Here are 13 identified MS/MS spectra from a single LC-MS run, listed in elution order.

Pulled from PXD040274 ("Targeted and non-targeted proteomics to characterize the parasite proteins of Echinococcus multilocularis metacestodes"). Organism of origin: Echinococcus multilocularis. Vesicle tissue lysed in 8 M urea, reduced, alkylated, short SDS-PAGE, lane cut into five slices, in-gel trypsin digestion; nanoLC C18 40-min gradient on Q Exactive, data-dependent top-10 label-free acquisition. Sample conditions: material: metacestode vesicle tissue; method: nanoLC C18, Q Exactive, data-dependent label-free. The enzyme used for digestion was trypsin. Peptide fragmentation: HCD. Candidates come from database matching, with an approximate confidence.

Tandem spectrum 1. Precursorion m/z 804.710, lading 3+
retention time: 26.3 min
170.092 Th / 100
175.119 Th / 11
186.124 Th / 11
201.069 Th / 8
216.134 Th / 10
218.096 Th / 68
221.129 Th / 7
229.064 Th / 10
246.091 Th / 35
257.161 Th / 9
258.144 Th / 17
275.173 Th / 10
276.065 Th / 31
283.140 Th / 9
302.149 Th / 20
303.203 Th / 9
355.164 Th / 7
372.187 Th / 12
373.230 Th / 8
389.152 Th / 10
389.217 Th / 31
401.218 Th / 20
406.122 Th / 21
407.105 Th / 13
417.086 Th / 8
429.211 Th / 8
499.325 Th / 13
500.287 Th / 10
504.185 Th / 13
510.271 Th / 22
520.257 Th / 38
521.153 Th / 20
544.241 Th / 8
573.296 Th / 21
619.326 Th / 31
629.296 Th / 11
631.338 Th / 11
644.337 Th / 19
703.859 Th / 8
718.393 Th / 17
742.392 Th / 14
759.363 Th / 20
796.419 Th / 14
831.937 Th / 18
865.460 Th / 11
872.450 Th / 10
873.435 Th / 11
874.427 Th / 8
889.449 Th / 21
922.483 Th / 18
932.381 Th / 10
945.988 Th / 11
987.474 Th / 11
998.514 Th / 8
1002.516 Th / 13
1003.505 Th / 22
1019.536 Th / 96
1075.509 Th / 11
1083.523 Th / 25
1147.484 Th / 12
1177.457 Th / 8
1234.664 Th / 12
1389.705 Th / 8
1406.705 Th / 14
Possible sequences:
#1 NMC[Carbamidomethyl]DIDAGKGDSKPGFVVMNQK isolated at M+1 (prob. 99%)
Peaks accounted for:
1019.54  y9
218.10  a2
520.26  y4
246.09  b2
276.07  internal-C[Carbamidomethyl]D
389.22  y3
619.33  y5
1083.52  y20++
510.27  y9++
1003.51  y19++
406.12  b3
889.45  y17++
401.22  internal-PGFV
521.15  b4
302.15  internal-PGF
831.94  y16++
922.48  y8
258.14  y2-NH3
718.39  y6
796.42  y15++
1406.71  y13
1002.52  y9-NH3
407.11  internal-MC[Carbamidomethyl]D
372.19  y3-NH3
1234.66  y11
945.99  y18++
186.12  internal-GK
865.46  y7
229.06  b2-NH3
500.29  internal-PGFVV
216.13  internal-SK
389.15  internal-C[Carbamidomethyl]DI
275.17  y2
257.16  y2-H2O
703.86  y13++
1177.46  b11

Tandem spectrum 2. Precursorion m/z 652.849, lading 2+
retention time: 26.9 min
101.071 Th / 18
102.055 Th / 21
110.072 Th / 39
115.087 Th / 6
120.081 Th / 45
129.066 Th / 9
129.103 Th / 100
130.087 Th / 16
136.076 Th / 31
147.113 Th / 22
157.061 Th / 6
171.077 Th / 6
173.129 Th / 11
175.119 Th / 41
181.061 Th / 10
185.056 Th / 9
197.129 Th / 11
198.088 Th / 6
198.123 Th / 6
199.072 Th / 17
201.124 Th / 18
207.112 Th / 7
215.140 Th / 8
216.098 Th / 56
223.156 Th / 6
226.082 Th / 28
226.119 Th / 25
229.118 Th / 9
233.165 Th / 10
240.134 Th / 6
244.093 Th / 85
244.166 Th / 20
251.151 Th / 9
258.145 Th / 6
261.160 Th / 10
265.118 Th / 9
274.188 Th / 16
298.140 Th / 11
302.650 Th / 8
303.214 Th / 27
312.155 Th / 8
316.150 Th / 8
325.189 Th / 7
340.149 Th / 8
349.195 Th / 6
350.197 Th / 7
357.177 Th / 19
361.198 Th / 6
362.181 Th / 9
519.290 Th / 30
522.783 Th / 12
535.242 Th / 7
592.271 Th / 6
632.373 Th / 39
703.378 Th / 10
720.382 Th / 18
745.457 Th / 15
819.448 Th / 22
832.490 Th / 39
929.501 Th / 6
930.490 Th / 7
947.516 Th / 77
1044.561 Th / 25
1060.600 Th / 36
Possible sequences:
#1 NEIDSLISEKR isolated at M+1 (prob. 99%)
Peaks accounted for:
244.09  b2
947.52  y8
216.10  a2
175.12  y1
632.37  y5
832.49  y7
1060.60  y9
519.29  y4
226.08  b2-H2O
303.21  y2
102.06  E immonium
357.18  b3
201.12  internal-SL
745.46  y6
173.13  internal-SL-CO
298.14  internal-IDS-H2O
229.12  internal-ID
316.15  internal-IDS
340.15  b3-NH3
930.49  y8-NH3
929.50  y8-H2O
258.15  internal-EK
240.13  internal-EK-H2O

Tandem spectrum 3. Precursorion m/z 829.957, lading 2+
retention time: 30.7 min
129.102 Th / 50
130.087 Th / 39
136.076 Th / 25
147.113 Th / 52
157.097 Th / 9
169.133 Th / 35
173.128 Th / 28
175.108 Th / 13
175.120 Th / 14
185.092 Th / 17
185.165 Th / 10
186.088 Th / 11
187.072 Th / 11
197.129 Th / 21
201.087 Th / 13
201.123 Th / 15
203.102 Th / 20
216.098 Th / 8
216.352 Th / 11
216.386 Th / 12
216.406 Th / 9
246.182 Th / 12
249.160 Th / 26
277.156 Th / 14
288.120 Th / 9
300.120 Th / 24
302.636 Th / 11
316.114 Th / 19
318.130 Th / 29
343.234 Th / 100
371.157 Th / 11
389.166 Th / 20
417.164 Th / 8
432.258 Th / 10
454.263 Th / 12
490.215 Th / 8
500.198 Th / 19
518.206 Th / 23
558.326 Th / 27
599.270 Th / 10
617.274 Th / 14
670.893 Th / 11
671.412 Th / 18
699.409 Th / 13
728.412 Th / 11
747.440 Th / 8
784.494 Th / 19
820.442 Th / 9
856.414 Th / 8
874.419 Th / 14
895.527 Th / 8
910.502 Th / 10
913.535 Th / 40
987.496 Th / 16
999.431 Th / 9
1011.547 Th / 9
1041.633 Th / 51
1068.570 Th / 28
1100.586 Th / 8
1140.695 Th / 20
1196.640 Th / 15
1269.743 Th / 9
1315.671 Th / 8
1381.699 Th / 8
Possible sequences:
#1 TTDAEVKELLSQPVK isolated at M+1 (prob. 99%)
Peaks accounted for:
343.23  y3
147.11  y1
1041.63  y9
129.10  y1-H2O
913.54  y8
130.09  y1-NH3
169.13  internal-PV-CO
318.13  b3
173.13  internal-LS-CO
558.33  y5
300.12  b3-H2O
518.21  b5
197.13  internal-PV
389.17  b4
203.10  b2
1140.70  y10
500.20  b5-H2O
316.11  internal-DAE
784.49  y7
671.41  y6
185.09  b2-H2O
987.50  b9
201.12  internal-LS
874.42  b8
617.27  b6
201.09  internal-AE
175.11  a2
454.26  y4-NH3
246.18  y2
728.41  y13++
670.89  y12++
187.07  internal-DA
371.16  b4-H2O
599.27  b6-H2O
1269.74  y11
288.12  internal-TDA
820.44  precursor-H2O++
856.41  b8-H2O
895.53  y8-H2O
216.10  internal-SQ
1100.59  b10
417.16  internal-TDAE
490.22  a5
1315.67  b12

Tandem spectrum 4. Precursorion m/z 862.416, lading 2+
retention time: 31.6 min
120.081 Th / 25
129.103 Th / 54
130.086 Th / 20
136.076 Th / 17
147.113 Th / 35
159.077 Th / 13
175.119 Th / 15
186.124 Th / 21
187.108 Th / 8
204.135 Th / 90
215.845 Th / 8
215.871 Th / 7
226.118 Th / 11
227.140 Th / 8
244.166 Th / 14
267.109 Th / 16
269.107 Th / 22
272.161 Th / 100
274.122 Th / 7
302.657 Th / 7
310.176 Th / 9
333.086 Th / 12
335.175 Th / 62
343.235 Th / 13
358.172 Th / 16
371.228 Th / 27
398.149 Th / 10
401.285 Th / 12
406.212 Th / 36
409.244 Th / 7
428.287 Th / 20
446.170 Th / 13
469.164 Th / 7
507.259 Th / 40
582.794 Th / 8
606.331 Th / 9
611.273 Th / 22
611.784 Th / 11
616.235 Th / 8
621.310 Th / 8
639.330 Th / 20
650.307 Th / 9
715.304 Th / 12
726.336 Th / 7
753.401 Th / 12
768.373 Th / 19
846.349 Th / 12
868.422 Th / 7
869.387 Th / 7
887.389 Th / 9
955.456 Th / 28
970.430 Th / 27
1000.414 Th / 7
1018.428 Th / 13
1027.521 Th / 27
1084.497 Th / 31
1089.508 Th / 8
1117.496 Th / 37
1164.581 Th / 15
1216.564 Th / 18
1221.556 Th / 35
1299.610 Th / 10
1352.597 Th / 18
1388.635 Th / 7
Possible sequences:
#1 TGIVMHESDFVTAMGK isolated at M+1 (prob. 99%)
Peaks accounted for:
272.16  b3
204.14  y2
335.18  y3
129.10  y1-H2O
507.26  y5
1117.50  b10
406.21  y4
1221.56  y11
147.11  y1
1084.50  y10
955.46  y9
371.23  b4
970.43  b9
120.08  F immonium
269.11  internal-MH
186.12  y2-H2O
130.09  y1-NH3
639.33  b6
768.37  b7
1352.60  y12
1216.56  b11
267.11  internal-HE
244.17  a3
343.24  a4
159.08  b2
753.40  y7
398.15  internal-MHE
1299.61  b12-H2O
606.33  y6
650.31  b12-H2O++
1089.51  a10
187.11  y2-NH3
868.42  y8
726.34  y13++

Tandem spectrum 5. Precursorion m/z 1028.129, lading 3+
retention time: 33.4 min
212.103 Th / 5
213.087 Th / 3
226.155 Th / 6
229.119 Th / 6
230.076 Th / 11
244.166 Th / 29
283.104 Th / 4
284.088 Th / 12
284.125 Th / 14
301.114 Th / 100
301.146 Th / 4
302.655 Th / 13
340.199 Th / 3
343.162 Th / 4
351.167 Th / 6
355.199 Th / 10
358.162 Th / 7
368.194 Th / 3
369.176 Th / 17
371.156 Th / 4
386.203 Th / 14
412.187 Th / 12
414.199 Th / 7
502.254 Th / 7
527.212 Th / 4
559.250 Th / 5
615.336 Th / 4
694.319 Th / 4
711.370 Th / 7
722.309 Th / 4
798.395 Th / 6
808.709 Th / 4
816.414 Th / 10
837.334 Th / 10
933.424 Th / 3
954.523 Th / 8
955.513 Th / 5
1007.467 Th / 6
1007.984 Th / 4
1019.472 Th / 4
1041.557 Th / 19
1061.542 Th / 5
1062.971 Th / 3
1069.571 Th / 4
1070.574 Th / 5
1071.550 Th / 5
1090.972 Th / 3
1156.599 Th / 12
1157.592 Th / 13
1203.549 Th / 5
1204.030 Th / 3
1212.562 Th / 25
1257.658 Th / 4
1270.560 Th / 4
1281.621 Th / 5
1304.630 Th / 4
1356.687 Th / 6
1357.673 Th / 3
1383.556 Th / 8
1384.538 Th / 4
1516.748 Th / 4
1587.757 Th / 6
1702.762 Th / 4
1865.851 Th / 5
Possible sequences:
#1 ANDIEDPGEQFYDAC[Carbamidomethyl]SLDSPNKIEEPK isolated at M+1 (prob. 99%)
Peaks accounted for:
301.11  b3
244.17  y2
1212.56  y21++
1041.56  y9
386.20  a4
284.13  internal-PGE
284.09  b3-NH3
1156.60  y10
230.08  internal-ND
355.20  y3-H2O
954.52  y8
358.16  internal-DIE
414.20  b4
502.25  y4
711.37  internal-PNKIEE
229.12  internal-DI
226.16  y2-H2O
1587.76  y14
1356.69  y12
559.25  internal-PGEQF
1203.55  y21-H2O++
1865.85  y16
212.10  internal-PN
615.34  y5
722.31  internal-PGEQFY
283.10  b3-H2O
1516.75  y13
343.16  internal-NDI
1702.76  y15
340.20  internal-PNK
213.09  internal-DP
933.42  y16++
1204.03  y21-NH3++

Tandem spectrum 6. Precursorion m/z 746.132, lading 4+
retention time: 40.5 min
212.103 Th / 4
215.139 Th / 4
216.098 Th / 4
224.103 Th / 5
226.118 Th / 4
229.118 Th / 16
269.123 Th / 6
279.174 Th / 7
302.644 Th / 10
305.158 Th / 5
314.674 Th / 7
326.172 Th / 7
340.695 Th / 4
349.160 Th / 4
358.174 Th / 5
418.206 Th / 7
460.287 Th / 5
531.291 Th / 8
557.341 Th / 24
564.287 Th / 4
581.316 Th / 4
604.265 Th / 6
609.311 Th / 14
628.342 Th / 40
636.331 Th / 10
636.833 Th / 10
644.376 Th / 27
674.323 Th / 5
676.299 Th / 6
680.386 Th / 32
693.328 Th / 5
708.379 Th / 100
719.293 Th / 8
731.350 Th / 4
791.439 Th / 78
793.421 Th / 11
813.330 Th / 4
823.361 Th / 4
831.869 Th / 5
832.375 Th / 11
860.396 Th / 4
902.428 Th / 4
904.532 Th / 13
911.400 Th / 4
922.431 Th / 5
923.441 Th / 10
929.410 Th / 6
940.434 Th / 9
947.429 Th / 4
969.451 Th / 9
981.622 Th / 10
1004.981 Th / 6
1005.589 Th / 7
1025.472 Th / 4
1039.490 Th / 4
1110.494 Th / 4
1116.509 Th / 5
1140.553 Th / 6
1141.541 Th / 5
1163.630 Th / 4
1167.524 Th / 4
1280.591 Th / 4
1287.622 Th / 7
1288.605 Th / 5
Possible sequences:
#1 RDHSLVPPYTGGWTSYGTTIFSPSVVR isolated at M+1 (prob. 90%)
Peaks accounted for:
708.38  b6
791.44  y7
680.39  a6
644.38  y6
557.34  y5
609.31  b5
904.53  y8
279.17  y5++
1005.59  y9
460.29  y4
358.17  internal-PPY
305.16  b5++
215.14  internal-TI
1163.63  y11
581.32  a5
216.10  internal-TGG

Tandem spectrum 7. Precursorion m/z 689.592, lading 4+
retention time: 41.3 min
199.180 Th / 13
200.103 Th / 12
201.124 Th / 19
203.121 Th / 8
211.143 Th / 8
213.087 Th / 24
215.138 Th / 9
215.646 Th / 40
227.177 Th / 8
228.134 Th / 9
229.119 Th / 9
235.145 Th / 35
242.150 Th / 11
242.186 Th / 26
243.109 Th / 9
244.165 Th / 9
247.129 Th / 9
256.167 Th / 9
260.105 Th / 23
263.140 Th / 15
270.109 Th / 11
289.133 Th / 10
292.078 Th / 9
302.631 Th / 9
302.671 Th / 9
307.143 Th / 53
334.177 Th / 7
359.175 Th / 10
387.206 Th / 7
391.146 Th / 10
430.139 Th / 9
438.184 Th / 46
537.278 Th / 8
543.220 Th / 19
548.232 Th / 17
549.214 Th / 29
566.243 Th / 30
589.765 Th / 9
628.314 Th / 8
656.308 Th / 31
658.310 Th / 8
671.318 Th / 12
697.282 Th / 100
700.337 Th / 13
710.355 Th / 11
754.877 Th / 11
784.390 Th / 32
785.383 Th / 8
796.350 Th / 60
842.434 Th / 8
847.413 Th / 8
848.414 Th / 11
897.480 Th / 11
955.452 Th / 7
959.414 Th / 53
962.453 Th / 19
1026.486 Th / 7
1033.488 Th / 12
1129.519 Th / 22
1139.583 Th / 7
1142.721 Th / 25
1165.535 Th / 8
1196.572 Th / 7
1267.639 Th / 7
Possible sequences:
#1 LKPGDC[Carbamidomethyl]LIQNGATSAVGIYVMQMC[Carbamidomethyl]K isolated at M+1 (prob. 98%)
Peaks accounted for:
697.28  y5
796.35  y6
307.14  y2
959.41  y7
438.18  y3
235.15  internal-YV-CO
656.31  internal-PGDC[Carbamidomethyl]LI
566.24  y4
549.21  y4-NH3
242.19  b2
260.11  internal-MQ
1129.52  y9
543.22  internal-PGDC[Carbamidomethyl]L
548.23  y4-H2O
263.14  internal-YV
199.18  internal-LI-CO
671.32  b6
242.15  internal-IQ
897.48  b8
754.88  b15-H2O++
270.11  internal-PGD
359.18  internal-VMQ
289.13  y2-H2O
391.15  internal-MQM
243.11  internal-QN
228.13  internal-AVG
292.08  internal-MC[Carbamidomethyl]
430.14  internal-PGDC[Carbamidomethyl]
227.18  internal-LI
1139.58  b10
1267.64  b12
334.18  internal-GIY
387.21  internal-C[Carbamidomethyl]LI

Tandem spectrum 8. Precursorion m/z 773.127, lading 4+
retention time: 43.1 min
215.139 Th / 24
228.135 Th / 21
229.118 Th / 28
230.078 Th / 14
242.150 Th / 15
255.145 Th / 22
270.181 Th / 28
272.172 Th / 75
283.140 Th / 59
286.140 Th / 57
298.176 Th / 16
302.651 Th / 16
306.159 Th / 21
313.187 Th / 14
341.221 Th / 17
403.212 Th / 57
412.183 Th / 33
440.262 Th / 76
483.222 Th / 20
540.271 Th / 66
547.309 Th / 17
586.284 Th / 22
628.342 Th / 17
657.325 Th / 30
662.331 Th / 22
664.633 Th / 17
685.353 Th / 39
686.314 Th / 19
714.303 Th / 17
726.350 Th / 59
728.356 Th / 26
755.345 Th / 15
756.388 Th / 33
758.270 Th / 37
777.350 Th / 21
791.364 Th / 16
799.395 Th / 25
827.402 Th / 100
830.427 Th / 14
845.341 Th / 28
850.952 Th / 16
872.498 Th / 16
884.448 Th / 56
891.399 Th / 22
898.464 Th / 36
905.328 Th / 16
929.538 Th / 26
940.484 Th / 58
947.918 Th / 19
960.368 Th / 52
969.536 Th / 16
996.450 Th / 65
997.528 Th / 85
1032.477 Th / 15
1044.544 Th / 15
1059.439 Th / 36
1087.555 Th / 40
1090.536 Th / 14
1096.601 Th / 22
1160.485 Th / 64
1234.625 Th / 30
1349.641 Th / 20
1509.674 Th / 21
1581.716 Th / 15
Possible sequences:
#1 VVAAAGGKDDLVPGQEAC[Carbamidomethyl]DFFLTWHMPR isolated at M+2 (prob. 99%)
Peaks accounted for:
827.40  y6
997.53  b11
272.17  y2
540.27  y4
996.45  y16++
283.14  internal-PGQ
726.35  y5
940.48  y7
403.21  y3
884.45  b10
1087.56  y8
412.18  internal-PGQE
1234.63  y9
270.18  b3
229.12  internal-DL
215.14  internal-LT
1096.60  b12
255.15  y2-NH3
1509.67  y11
1349.64  y10
483.22  internal-PGQEA
947.92  y15++
664.63  y16+++
341.22  b4
969.54  a11
242.15  internal-VAA
755.35  y11++
313.19  internal-VAAA

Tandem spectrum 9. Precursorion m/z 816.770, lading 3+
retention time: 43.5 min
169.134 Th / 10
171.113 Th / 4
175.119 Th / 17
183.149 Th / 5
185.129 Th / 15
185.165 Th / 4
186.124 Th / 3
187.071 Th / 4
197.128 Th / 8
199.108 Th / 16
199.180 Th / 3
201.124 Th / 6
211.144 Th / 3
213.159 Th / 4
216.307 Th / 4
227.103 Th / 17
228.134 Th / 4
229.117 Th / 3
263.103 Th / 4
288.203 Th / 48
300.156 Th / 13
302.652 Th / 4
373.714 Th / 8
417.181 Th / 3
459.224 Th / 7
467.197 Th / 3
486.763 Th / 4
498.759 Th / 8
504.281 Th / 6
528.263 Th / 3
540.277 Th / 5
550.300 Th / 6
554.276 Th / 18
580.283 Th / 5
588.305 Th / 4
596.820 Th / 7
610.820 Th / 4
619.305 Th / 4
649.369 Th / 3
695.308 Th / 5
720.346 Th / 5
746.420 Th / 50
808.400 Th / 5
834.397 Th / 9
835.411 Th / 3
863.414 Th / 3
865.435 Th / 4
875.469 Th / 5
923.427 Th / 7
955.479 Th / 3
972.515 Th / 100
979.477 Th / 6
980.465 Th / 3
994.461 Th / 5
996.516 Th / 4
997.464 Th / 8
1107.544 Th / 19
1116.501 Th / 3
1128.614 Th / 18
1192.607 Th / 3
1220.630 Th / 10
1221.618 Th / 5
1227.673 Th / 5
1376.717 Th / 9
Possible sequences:
#1 LADLDLSHNQLVGVPEPVFDLR isolated at M+1 (prob. 99%)
Peaks accounted for:
972.52  y8
746.42  y6
288.20  y2
1107.54  b10
1128.61  y10
554.28  b10++
175.12  y1
227.10  internal-PE
199.11  internal-PE-CO
185.13  b2
300.16  b3
169.13  internal-VP-CO
1220.63  b11
1376.72  b13
197.13  internal-VP
373.71  y6++
459.22  internal-PVFD
979.48  b9
201.12  internal-LS
550.30  y4
875.47  y7
1227.67  y11
263.10  internal-FD
486.76  y8++
213.16  internal-LV
185.17  internal-LV-CO
865.44  b8
187.07  internal-AD
610.82  b11++
229.12  internal-DL
649.37  y5
467.20  internal-SHNQ
528.26  b5

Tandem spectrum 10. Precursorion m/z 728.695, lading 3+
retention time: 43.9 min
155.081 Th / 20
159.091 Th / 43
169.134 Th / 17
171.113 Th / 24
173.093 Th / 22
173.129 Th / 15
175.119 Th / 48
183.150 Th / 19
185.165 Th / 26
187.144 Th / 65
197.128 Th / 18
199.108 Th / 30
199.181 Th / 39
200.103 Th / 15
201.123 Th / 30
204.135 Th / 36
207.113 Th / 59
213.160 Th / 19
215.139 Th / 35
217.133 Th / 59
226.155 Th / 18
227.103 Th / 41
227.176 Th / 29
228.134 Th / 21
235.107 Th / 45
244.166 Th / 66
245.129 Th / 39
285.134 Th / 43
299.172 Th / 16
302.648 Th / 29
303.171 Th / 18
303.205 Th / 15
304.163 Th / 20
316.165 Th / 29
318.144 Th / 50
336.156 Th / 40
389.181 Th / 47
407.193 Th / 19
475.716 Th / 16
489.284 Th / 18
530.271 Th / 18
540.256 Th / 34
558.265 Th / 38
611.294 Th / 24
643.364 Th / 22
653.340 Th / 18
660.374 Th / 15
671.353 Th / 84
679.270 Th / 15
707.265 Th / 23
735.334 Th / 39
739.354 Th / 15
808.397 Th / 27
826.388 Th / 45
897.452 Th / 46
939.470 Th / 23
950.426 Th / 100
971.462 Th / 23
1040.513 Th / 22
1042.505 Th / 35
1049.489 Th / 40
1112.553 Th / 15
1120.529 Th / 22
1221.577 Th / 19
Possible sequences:
#1 HFSSVLPEPFAYSMTWVGK isolated at M+1 (prob. 99%)
Peaks accounted for:
671.35  b6
897.45  b8
285.13  b2
159.09  W immonium
558.27  b5
204.14  y2
1042.51  y9
540.26  b5-H2O
316.17  internal-PFA
808.40  y7
971.46  y8
530.27  a5
489.28  y4
653.34  b6-H2O
303.21  y3

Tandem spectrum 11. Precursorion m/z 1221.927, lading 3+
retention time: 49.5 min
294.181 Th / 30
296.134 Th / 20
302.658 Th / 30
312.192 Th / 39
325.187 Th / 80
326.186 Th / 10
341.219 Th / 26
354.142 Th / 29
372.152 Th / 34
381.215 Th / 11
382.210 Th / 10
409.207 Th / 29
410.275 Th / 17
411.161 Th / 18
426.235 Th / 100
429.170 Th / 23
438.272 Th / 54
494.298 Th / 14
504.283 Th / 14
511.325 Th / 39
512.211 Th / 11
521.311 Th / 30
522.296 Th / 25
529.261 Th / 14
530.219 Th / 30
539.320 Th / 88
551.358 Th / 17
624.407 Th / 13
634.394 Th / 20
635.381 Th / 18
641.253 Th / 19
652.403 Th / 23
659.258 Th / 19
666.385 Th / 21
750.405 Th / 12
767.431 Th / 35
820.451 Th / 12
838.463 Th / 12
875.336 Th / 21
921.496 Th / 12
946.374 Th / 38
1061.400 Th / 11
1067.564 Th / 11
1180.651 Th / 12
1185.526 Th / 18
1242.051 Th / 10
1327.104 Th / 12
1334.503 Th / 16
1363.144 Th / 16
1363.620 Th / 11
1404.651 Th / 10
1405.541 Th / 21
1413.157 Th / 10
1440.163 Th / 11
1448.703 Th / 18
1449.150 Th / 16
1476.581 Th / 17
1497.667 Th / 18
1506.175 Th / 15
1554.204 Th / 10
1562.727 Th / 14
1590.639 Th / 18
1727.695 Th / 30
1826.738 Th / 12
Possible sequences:
#1 TPINLLDATAGLIGQTSGIVHNAALC[Carbamidomethyl]DASEETGHTD isolated at M+1 (prob. 99%)
Peaks accounted for:
426.24  b4
539.32  b5
325.19  internal-PIN
438.27  internal-PINL
511.33  a5
312.19  b3
946.37  y9
767.43  b7
372.15  y3
294.18  b3-H2O
530.22  y5
521.31  b5-H2O
1727.70  y16
409.21  b4-NH3
354.14  y3-H2O
341.22  internal-INL
522.30  b5-NH3
429.17  y4
652.40  b6
666.39  internal-PINLLD
1405.54  y13
875.34  y8
634.39  b6-H2O
296.13  internal-TGH
659.26  y6
641.25  y6-H2O
411.16  y4-H2O
1590.64  y15
635.38  b6-NH3
1185.53  y23++
1497.67  y30-NH3++
1476.58  y14
551.36  internal-PINLL
1334.50  y12
1506.18  y30++
1562.73  y31++
624.41  a6
820.45  b8-H2O
921.50  b9-H2O
1180.65  b12
1327.10  y26++
1826.74  y17
750.41  b7-NH3
838.46  b8
1067.56  b11
512.21  y5-H2O
1061.40  y10
1440.16  y29-NH3++
1404.65  y28-NH3++
1242.05  y24++
1554.20  y31-NH3++
1413.16  y28++

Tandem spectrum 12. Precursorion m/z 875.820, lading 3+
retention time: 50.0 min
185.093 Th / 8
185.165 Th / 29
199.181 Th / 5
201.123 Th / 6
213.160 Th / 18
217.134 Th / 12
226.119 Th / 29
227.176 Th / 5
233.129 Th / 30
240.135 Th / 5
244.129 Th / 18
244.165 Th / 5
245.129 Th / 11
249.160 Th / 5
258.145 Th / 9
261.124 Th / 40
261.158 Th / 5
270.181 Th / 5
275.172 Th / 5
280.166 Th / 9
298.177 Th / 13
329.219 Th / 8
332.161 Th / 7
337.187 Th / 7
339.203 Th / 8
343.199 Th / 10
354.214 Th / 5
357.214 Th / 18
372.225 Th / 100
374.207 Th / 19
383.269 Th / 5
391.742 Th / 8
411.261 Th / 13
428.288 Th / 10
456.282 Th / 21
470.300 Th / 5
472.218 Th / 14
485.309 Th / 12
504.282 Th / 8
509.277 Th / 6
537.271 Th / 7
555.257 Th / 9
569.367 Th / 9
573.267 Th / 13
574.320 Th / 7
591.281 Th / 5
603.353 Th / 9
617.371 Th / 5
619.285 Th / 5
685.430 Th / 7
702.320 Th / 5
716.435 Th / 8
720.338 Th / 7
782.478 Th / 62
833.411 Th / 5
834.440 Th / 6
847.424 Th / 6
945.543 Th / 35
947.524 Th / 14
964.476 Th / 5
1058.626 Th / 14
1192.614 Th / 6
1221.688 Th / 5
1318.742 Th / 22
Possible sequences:
#1 VLSGVIFPFSGTTPYIYPSLLPQK isolated at M+1 (prob. 99%)
Peaks accounted for:
372.23  y3
782.48  y7
261.12  internal-PY
945.54  y8
233.13  internal-PY-CO
226.12  internal-PQ
185.17  a2
1318.74  y11
456.28  b5
374.21  internal-PYI
244.13  internal-SGV
357.21  b4
213.16  b2
1058.63  y9
298.18  internal-PSL
411.26  internal-PSLL
217.13  internal-FP-CO
485.31  y4
245.13  internal-FP
428.29  a5
258.15  y2-NH3
569.37  b6
280.17  internal-PSL-H2O
339.20  b4-H2O
329.22  a4
391.74  y7++
716.44  b7
185.09  internal-PS
685.43  y6
332.16  internal-PFS
537.27  internal-PYIY
201.12  internal-LS
1221.69  y10
199.18  internal-LL-CO
227.18  internal-LL
275.17  y2
270.18  internal-GVI
591.28  internal-PFSGTT
261.16  internal-IF
354.21  y3-H2O

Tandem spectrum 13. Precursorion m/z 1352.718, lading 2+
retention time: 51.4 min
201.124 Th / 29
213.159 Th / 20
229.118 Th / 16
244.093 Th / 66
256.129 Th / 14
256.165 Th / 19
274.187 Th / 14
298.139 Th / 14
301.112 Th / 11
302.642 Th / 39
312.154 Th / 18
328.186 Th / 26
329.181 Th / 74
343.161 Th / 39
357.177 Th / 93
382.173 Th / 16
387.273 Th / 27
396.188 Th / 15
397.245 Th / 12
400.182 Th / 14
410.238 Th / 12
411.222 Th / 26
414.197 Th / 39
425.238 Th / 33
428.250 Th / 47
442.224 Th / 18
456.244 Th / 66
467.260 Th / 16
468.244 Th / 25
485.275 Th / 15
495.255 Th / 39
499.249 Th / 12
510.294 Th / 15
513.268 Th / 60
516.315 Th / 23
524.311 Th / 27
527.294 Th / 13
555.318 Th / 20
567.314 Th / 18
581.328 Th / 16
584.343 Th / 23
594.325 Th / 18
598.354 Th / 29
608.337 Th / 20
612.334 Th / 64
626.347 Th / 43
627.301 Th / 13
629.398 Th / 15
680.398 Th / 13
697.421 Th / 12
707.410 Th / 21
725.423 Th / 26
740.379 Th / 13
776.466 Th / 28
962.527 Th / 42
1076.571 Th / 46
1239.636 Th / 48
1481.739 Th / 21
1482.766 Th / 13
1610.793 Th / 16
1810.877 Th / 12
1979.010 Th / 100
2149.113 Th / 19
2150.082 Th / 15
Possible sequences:
#1 GADIVVGLPASLEELYNGEFIEIVR isolated at M+1 (prob. 99%)
Peaks accounted for:
1979.01  y17
357.18  b4
329.18  a4
456.24  b5
244.09  b3
612.33  b7
1239.64  y10
428.25  a5
1076.57  y9
962.53  y8
201.12  internal-SL
776.47  y6
387.27  y3
328.19  internal-DIV
725.42  b8
516.32  y4
584.34  a7
707.41  b8-H2O
213.16  internal-IV
555.32  b6
256.17  internal-VVG
2149.11  y19
594.33  b7-H2O
1610.79  y13
229.12  internal-DI
629.40  y5
274.19  y2
256.13  internal-PAS
627.30  internal-PASLEE
697.42  a8
301.11  internal-NGE